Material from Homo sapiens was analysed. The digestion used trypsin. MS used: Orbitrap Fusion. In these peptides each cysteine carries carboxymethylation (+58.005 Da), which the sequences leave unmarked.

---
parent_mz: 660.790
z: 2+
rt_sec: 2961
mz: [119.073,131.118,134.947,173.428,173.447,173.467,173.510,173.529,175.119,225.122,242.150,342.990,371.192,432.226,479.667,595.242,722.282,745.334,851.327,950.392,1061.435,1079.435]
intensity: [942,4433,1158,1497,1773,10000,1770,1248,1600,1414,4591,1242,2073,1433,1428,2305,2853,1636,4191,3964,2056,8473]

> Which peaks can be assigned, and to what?
1079.435 -> y8, 242.150 -> b2, 851.327 -> y6, 950.392 -> y7, 722.282 -> y5, 595.242 -> y9-H2O²⁺, 371.192 -> b3, 1061.435 -> y8-H2O, 175.119 -> y1, 432.226 -> y3, 225.122 -> b2-NH3

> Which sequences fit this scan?
LQEVECEEQR [firm, 99%]

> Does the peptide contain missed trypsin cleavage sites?
None.

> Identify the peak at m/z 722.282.
m/z 722.282, ion y5, the last 5 residues (CEEQR), charge 1+.